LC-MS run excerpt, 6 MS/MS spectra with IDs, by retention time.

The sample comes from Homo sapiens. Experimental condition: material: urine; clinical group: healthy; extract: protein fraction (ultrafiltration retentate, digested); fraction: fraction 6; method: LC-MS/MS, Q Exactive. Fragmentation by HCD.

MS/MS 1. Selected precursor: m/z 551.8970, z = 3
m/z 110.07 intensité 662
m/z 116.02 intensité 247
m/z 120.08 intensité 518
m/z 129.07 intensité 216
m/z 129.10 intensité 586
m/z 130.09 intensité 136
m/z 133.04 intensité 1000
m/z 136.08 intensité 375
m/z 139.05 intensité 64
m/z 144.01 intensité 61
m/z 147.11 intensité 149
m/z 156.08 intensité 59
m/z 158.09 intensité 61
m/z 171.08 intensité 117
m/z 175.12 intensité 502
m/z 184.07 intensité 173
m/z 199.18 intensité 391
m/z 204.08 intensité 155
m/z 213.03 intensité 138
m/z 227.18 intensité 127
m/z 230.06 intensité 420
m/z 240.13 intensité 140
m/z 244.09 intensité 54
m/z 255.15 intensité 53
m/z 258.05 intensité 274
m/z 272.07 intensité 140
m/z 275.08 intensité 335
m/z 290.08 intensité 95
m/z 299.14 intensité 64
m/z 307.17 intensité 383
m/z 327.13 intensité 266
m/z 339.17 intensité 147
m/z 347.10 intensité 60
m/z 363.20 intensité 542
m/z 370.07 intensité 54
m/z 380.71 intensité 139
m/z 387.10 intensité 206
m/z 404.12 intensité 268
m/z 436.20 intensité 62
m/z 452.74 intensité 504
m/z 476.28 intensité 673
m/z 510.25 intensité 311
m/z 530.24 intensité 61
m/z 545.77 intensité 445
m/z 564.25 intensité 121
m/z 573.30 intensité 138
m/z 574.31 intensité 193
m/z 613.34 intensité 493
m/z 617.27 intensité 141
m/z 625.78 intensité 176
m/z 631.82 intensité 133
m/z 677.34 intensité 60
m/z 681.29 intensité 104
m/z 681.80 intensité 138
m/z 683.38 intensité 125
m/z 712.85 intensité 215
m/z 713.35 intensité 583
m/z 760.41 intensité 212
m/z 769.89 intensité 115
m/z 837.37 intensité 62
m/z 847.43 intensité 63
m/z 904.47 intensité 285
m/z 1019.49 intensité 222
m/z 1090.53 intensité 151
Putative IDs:
1) C(cam)NEC(cam)ADGSFHLSTR: very high, 99%
Modifications: carbamidomethylation on C1 and carbamidomethylation on C4
Chemical formula: C65H100N22O25S2
Residues the ladder does not order: C1-N2, S12-T13
Assignments: y1 175.12 | y3 363.20 | y4 476.28 | y5 613.34 | y5++ 307.17 | y6 760.41 | y6++ 380.71 | y7 847.43 | y8 904.47 | y8++ 452.74 | y9 1019.49 | y9++ 510.25 | y10 1090.53 | y10++ 545.77 | y11++ 625.78 | b2 275.08 | b3 404.12 | y1-NH3 158.09 | y11-NH3++ 617.27 | y12-H2O++ 681.29 | b2-NH3 258.05 | b3-NH3 387.10 | a1 133.04 | NE internal 244.09 | EC(cam)-H2O internal 272.07 | EC(cam) internal 290.08 | C(cam)AD internal 347.10 | immonium H 110.07 | immonium F 120.08 | y12-H2O++ iso1 681.80

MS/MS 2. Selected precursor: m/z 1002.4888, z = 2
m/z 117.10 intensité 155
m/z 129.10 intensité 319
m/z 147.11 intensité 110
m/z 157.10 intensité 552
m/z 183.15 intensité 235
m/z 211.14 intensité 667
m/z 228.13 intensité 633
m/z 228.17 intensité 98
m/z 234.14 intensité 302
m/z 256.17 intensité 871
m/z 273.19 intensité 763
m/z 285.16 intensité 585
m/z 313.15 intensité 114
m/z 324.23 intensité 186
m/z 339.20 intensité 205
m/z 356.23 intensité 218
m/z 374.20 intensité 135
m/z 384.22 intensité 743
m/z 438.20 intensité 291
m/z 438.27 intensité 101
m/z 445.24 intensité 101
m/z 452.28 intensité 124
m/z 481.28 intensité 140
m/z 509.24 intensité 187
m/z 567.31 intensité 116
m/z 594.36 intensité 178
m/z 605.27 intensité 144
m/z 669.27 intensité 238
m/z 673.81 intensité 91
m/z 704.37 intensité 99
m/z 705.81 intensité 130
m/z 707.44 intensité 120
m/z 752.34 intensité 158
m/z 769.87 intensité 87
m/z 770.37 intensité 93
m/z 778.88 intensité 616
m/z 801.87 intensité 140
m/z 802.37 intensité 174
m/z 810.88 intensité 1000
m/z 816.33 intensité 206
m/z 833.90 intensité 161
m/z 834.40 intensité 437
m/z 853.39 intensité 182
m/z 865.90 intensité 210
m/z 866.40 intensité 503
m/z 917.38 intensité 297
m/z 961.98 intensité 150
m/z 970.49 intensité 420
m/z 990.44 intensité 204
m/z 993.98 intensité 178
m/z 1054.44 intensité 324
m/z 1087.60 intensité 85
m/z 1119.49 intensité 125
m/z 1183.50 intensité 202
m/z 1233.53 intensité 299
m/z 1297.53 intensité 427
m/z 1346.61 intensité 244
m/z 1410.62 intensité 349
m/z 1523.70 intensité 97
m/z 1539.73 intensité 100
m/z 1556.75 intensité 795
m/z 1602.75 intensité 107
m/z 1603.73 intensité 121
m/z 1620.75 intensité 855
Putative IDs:
1) VGVQPILNEHTFC(cam)AGM(ox)SK: very high, 99%
Modifications: carbamidomethylation on C13 and oxidation on M16
Chemical formula: C86H138N24O27S2
Residues the ladder does not order: V1-G2, N8-E9, G15-M16
Assignments: y1 147.11 | y2 234.14 | y4 438.20 | y5 509.24 | y6 669.27 | y7 816.33 | y8 917.38 | y9 1054.44 | y11 1297.53 | y12 1410.62 | y12++ 705.81 | y13 1523.70 | y14 1620.75 | y14++ 810.88 | b2 157.10 | b3 256.17 | b4 384.22 | b5 481.28 | b6 594.36 | b7 707.44 | b10 1087.60 | y4-CH4SO 374.20 | y5-CH4SO 445.24 | y6-CH4SO 605.27 | y7-CH4SO 752.34 | y8-CH4SO 853.39 | y9-CH4SO 990.44 | y10-CH4SO 1119.49 | y11-CH4SO 1233.53 | y12-CH4SO 1346.61 | y12-CH4SO++ 673.81 | y14-CH4SO 1556.75 | y14-H2O 1602.75 | y14-NH3 1603.73 | y14-CH4SO++ 778.88 | y14-H2O++ 801.87 | y14-NH3++ 802.37 | y15-H2O++ 865.90 | y15-NH3++ 866.40 | a2 129.10 | a3 228.17 | a4 356.23 | precursor-CH4SO++ 970.49 | precursor-NH3++ 993.98 | PI-CO internal 183.15 | PI internal 211.14 | VQ internal 228.13 | GVQ internal 285.16 | PIL internal 324.23 | QPI internal 339.20 | VQPI internal 438.27 | QPIL internal 452.28 | PILNE internal 567.31 | PILNEH internal 704.37

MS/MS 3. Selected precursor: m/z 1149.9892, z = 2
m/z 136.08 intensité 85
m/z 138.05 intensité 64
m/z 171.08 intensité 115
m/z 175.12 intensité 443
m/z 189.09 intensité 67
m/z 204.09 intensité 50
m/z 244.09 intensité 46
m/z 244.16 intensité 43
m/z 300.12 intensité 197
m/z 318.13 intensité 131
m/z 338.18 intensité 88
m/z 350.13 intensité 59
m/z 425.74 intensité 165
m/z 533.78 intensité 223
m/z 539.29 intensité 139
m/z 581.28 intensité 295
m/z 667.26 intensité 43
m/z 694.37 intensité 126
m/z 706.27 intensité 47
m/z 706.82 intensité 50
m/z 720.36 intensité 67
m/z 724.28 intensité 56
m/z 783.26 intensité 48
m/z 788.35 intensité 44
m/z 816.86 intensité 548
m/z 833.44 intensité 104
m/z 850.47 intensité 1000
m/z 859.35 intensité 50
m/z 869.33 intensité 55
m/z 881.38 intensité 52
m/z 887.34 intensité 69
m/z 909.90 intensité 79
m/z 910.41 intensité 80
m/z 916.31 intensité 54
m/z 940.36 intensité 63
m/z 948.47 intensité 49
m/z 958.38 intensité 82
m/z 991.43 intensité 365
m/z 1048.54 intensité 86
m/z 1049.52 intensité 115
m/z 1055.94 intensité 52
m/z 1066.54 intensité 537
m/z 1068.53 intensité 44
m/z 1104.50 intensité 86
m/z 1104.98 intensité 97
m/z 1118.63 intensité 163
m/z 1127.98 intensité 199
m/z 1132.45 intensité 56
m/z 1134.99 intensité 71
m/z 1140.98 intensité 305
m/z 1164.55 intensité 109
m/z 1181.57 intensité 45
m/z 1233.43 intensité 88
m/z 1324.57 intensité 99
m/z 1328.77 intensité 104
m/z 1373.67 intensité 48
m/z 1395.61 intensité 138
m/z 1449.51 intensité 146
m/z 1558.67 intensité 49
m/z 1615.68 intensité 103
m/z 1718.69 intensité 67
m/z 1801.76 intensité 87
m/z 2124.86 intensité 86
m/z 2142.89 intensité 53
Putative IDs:
1) STEYGEGYAC(cam)DTDLRGWYR: very high, 99%
Modifications: carbamidomethylation on C10
Chemical formula: C99H139N27O35S
Residues the ladder does not order: S1-T2, T12-D13, L14-R15, G16-W17
Assignments: y1 175.12 | y2 338.18 | y4 581.28 | y6 850.47 | y8 1066.54 | y9 1181.57 | y11++ 706.82 | y12++ 788.35 | y13++ 816.86 | y14++ 881.38 | y15++ 909.90 | y16++ 991.43 | y17++ 1055.94 | b2 189.09 | b3 318.13 | b6 667.26 | b7 724.28 | b8 887.34 | b9 958.38 | b11 1233.43 | b13 1449.51 | b15 1718.69 | b18 2124.86 | y5-NH3 720.36 | y6-NH3 833.44 | y7-NH3 948.47 | y8-H2O 1048.54 | y8-NH3 1049.52 | y9-NH3 1164.55 | y10-NH3 1324.57 | y11-NH3 1395.61 | y12-NH3 1558.67 | y13-NH3 1615.68 | y15-NH3 1801.76 | b2-H2O 171.08 | b3-H2O 300.12 | b7-H2O 706.27 | b8-H2O 869.33 | b9-H2O 940.36 | a8 859.35 | precursor-H2O++ 1140.98 | GEG internal 244.09 | EYG internal 350.13 | immonium Y 136.08

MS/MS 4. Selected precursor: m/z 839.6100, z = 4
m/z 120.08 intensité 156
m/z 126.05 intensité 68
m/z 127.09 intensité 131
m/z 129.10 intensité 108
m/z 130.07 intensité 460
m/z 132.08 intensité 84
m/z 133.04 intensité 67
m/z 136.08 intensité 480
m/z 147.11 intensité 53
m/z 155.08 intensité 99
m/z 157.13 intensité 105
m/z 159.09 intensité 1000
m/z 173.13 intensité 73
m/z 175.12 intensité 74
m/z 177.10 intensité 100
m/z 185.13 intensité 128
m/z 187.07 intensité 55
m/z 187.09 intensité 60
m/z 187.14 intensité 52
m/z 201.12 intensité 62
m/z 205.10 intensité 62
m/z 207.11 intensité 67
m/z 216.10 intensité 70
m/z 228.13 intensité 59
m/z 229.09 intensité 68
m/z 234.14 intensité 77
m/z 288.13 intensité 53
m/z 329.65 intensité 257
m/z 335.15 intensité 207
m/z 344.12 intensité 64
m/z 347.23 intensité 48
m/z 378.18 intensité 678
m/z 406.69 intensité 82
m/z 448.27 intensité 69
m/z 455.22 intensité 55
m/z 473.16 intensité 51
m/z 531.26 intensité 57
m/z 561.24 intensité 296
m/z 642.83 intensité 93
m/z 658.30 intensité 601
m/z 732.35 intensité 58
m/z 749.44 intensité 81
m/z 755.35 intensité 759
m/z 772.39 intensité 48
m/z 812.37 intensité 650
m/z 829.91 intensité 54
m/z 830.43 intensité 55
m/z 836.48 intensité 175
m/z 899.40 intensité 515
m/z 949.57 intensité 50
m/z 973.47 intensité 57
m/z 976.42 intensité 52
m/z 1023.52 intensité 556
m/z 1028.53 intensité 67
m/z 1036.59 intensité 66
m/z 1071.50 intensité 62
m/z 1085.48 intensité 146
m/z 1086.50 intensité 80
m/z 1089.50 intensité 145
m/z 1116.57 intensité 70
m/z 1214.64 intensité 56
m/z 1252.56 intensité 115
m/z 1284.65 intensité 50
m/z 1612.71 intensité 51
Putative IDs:
1) GFTM(ox)IGEHSIYC(cam)TVNNDEGEWSGPPPEC(cam)R: high, 90%
Modifications: oxidation on M4, carbamidomethylation on C12 and carbamidomethylation on C28
Chemical formula: C142H207N39O50S3
Residues the ladder does not order: G1-F2, T3-S9, C12-V14, N15-E20, P26-E27
Assignments: y1 175.12 | y2 335.15 | y4 561.24 | y5 658.30 | y5++ 329.65 | y6 755.35 | y6++ 378.18 | y7 812.37 | y7++ 406.69 | y8 899.40 | y9 1085.48 | b2 205.10 | b9 976.42 | b10 1089.50 | b11 1252.56 | b14 1612.71 | b2-H2O 187.09 | b3-H2O 288.13 | b10-H2O 1071.50 | a2 177.10 | GP-CO internal 127.09 | GP internal 155.08 | SI-CO internal 173.13 | GE internal 187.07 | SI internal 201.12 | NN internal 229.09 | NND internal 344.12 | NNDE internal 473.16 | immonium F 120.08 | immonium C(cam) 133.04 | immonium Y 136.08 | immonium W 159.09

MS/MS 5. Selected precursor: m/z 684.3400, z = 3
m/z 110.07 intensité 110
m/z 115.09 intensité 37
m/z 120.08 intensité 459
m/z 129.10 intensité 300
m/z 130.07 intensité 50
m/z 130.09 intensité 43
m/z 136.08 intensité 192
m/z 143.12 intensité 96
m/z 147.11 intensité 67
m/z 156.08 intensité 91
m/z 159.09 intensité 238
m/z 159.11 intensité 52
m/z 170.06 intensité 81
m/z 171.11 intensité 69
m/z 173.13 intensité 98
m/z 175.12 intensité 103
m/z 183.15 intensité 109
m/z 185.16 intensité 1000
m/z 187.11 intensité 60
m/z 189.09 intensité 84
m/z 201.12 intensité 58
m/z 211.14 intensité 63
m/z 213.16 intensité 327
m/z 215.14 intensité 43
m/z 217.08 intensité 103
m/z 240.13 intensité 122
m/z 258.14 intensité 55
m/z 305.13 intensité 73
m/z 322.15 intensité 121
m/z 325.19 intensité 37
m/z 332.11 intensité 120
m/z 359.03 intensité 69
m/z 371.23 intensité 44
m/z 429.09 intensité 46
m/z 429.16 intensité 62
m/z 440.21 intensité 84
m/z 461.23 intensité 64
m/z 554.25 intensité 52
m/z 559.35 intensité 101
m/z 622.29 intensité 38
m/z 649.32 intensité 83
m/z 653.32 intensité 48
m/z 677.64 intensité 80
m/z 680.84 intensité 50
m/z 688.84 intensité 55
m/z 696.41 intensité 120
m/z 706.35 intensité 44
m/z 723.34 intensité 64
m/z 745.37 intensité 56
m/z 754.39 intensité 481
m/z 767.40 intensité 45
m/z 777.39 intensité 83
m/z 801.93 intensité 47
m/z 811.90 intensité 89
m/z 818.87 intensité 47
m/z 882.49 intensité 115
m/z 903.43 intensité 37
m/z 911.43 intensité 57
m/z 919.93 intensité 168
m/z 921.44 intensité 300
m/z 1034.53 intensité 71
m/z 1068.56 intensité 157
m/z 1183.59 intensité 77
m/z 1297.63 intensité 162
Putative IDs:
1) LVSEDPINDGEWHRVTAL: high, 90%
Modifications: none
Chemical formula: C90H139N25O30
Residues the ladder does not order: L1-V2, S3-E4, D5-I7, G10-E11, R14-L18
Assignments: y5 559.35 | y6 696.41 | y7 882.49 | y9 1068.56 | y10 1183.59 | y11 1297.63 | y11++ 649.32 | y14++ 811.90 | y16++ 919.93 | b2 213.16 | y16-NH3++ 911.43 | a2 185.16 | VS-CO internal 159.11 | VT-CO internal 173.13 | PI-CO internal 183.15 | VS internal 187.11 | SE-CO internal 189.09 | VT internal 201.12 | PI internal 211.14 | SE internal 217.08 | PIN internal 325.19 | SED internal 332.11 | SEDP internal 429.16 | DPIN internal 440.21 | immonium H 110.07 | immonium W 159.09

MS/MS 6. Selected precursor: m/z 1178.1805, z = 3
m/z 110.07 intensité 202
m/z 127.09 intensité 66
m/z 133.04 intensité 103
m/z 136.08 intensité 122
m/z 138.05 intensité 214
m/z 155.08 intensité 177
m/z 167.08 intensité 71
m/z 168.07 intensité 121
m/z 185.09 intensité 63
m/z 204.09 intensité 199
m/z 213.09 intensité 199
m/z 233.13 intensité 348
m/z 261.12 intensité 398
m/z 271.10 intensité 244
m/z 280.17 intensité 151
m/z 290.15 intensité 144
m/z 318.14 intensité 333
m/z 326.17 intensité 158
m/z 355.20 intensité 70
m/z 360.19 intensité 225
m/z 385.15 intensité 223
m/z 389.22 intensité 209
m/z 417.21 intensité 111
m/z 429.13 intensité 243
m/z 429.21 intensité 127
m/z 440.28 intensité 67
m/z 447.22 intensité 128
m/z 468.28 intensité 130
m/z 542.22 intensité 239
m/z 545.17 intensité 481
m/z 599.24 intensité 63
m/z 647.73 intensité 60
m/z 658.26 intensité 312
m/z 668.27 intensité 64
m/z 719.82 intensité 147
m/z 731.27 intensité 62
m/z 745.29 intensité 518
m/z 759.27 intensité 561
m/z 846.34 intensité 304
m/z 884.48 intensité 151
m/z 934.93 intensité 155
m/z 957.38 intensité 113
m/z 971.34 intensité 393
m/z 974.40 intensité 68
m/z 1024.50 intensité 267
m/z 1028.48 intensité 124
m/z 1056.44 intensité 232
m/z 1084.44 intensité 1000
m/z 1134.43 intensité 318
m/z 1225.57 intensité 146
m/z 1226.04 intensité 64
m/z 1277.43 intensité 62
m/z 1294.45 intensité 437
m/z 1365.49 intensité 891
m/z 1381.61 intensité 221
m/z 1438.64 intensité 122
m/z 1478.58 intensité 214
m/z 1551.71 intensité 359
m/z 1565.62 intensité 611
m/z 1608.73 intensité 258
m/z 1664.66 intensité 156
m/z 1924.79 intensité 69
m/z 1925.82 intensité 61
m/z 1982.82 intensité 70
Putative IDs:
1) MC(cam)HIGC(cam)PDIPSLGLGPYVSIAC(cam)C(cam)QTSLC(cam)NHD: very high, 99%
Modifications: carbamidomethylation on C2, carbamidomethylation on C6, carbamidomethylation on C22, carbamidomethylation on C23 and carbamidomethylation on C28
Chemical formula: C146H230N42O48S6
Residues the ladder does not order: M1-H3, P7-D8, P10-L12, P16-Y17, H30-D31
Assignments: y2 271.10 | y3 385.15 | y4 545.17 | y5 658.26 | y6 745.29 | y7 846.34 | y8 974.40 | y9 1134.43 | y10 1294.45 | y10++ 647.73 | y11 1365.49 | y12 1478.58 | y13 1565.62 | y14 1664.66 | y16 1924.79 | b3 429.13 | b4 542.22 | b5 599.24 | b6 759.27 | b8 971.34 | b9 1084.44 | b12 1381.61 | b13 1438.64 | b13++ 719.82 | b14 1551.71 | b15 1608.73 | b17++ 934.93 | y8-NH3 957.38 | y10-NH3 1277.43 | y12-NH3++ 731.27 | a9 1056.44 | GP-CO internal 127.09 | GP internal 155.08 | PS-H2O internal 167.08 | PS internal 185.09 | PD internal 213.09 | PY-CO internal 233.13 | PY internal 261.12 | GPY internal 318.14 | PDI internal 326.17 | PSLG internal 355.20 | PYV internal 360.19 | GPYV internal 417.21 | PSLGL internal 468.28 | immonium H 110.07 | immonium C(cam) 133.04 | immonium Y 136.08